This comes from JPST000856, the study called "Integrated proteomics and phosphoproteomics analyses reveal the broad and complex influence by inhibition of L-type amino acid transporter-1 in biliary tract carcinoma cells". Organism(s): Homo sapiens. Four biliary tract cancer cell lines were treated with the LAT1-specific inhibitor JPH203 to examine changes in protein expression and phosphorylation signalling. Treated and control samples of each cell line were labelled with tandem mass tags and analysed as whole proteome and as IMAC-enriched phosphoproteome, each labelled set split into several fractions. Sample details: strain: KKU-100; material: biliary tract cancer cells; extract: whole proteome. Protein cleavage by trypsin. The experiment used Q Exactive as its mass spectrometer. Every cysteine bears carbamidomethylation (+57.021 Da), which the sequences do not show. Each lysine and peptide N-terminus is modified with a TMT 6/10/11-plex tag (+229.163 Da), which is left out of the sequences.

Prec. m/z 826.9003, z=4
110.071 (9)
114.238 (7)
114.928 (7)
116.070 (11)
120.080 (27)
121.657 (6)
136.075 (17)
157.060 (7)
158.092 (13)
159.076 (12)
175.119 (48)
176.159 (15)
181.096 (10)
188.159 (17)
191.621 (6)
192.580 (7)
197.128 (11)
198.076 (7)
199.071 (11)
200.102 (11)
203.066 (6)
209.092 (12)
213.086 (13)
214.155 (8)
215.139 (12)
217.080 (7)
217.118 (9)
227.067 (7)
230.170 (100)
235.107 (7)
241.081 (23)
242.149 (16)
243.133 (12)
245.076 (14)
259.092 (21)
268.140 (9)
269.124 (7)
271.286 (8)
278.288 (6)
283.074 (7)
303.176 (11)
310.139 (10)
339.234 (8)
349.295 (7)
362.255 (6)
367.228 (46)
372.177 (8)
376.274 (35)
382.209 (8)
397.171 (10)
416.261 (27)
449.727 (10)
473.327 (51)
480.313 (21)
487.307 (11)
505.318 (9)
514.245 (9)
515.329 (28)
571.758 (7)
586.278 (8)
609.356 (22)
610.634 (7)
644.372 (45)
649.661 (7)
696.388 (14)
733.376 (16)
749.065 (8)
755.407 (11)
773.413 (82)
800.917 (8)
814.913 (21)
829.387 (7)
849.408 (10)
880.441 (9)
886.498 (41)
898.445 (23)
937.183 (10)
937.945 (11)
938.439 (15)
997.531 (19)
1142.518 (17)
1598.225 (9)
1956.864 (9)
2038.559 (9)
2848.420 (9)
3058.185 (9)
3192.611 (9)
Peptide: HLESSDEDEKMDEESAQIEEVLQR (prob. 0.99)
Elemental formula: C131[13C]8H224N34[15N]2O54S
Calculated monoisotopic mass: 3303.5818 Da
Error: -2.9 ppm
Bond coverage: 16 of 23
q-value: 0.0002
Taxon: Homo sapiens
Neutral mass: 3303.572 Da
Order taken from the database: S5-D6, E9-K10, M11-D12, E13-Q17
Peak annotations:
H immonium 110.071
y(1)-NH3 158.092
internal SA 159.076
y(1) 175.119
internal ES-H2O 199.071
internal AQ 200.102
internal SD 203.066
internal QI-CO 214.155
internal LE-CO 215.139
internal ES 217.080
internal DE-H2O 227.067
tag ion 230.170
internal EE-H2O 241.081
internal QI 242.149
internal LE 243.133
internal DE 245.076
internal EE 259.092
y(2) 303.176
a(1) 339.234
b(1) 367.228
internal IEE 372.177
y(3) 416.261
b(6) 2+ 449.727
b(2) 480.313
internal EK 487.307
b(7) 2+ 514.245
y(4) 515.329
b(8) 2+ 571.758
b(3) 609.356
y(5) 644.372
b(4) 696.388
internal DEKM 733.376
y(6)-H2O 755.407
y(6) 773.413
b(10) 2+ 814.913
y(7) 886.498
b(6) 898.445
b(12) 2+ 937.945
b(12) 2+ 13C 938.439
y(8)-NH3 997.531
b(8) 1142.518